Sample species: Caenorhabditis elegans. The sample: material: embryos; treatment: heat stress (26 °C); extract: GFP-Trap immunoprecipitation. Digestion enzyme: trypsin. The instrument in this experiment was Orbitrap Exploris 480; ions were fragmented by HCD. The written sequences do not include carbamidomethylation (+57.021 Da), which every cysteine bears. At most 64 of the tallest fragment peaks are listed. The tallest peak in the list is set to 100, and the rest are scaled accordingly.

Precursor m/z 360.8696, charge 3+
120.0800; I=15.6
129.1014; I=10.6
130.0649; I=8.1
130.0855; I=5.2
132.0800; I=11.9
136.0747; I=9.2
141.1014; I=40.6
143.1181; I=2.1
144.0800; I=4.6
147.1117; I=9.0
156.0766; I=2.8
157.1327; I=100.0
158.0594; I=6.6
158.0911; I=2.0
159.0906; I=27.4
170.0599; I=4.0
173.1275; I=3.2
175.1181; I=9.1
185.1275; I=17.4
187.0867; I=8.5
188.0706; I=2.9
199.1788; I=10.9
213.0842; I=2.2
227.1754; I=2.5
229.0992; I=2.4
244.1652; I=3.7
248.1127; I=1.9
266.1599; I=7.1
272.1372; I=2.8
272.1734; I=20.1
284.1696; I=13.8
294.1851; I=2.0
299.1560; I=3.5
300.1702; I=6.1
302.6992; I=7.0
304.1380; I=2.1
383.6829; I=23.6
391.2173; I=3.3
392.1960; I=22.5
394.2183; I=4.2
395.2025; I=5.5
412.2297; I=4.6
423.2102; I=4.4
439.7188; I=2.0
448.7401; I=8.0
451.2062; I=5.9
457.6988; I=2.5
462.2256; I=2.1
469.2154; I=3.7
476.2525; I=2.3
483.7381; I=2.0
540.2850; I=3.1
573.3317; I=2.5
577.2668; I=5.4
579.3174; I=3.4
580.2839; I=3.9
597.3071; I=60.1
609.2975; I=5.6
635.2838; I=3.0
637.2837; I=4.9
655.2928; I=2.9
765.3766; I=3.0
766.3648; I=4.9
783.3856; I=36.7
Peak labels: [(157.1327, "a2"), (597.3071, "y5"), (783.3856, "y6"), (159.0906, "imm(W)"), (383.6829, "y6-NH3^2"), (392.1960, "y6^2"), (272.1734, "internal-IW-CO"), (185.1275, "b2"), (284.1696, "y2"), (199.1788, "internal-II-CO"), (129.1014, "y1-H2O"), (147.1117, "y1"), (448.7401, "y7^2"), (266.1599, "y2-H2O"), (300.1702, "internal-IW"), (395.2025, "y3-NH3"), (130.0855, "y1-NH3"), (766.3648, "y6-NH3"), (412.2297, "y3"), (394.2183, "y3-H2O"), (580.2839, "y5-NH3"), (299.1560, "y5^2"), (540.2850, "y4"), (227.1754, "internal-II")]
Top candidate: AIIWGQQHK [99%]
Modifications: none
Calculated monoisotopic mass: 1079.5876 Da
Intensity explained: 66%
Bond coverage: 7 of 8
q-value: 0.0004
Source protein: ATP-citrate synthase (acly-2, P90731)
Location: 495-503
Taxon: Caenorhabditis elegans